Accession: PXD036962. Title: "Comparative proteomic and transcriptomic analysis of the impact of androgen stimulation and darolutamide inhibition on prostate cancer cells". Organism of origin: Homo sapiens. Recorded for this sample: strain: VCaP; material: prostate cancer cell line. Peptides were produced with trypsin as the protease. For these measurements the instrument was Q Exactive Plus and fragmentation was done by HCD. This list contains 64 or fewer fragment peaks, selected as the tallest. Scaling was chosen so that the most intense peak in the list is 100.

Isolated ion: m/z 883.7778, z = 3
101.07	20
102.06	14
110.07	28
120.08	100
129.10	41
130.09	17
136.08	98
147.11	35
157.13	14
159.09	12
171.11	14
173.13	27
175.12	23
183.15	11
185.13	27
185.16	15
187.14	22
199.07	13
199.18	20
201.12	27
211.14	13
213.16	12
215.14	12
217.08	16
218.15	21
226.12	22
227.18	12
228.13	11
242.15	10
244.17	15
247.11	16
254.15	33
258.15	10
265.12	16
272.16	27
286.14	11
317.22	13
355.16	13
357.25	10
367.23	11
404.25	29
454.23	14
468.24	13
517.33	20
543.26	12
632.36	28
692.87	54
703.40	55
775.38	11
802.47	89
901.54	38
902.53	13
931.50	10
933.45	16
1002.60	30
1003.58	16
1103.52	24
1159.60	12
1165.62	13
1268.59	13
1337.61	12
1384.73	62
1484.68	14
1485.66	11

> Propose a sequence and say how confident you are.
TILHYM[+15.9949]GTSTFSEYTVVADISVAK (prob. 0.99)

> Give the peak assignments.
120.08	imm(F)
136.08	imm(Y)
802.47	y8
703.40	y7
129.10	y1-H2O
901.54	y9
147.11	y1
1002.60	y10
404.25	y4
110.07	imm(H)
632.36	y6
201.12	y2-NH3
1103.52	b10-H2O
187.14	a2
218.15	y2
517.33	y5
199.18	internal IL-CO
130.09	y1-NH3
265.12	internal YT
247.11	internal YT-H2O
933.45	b8
217.08	internal SE
1484.68	b13
171.11	internal VA
102.06	imm(E)
1165.62	y11
1268.59	b11
317.22	y3
199.07	internal SE-H2O
1337.61	b12-H2O
227.18	internal IL
215.14	b2
286.14	internal VAD
775.38	b6
258.15	internal SVA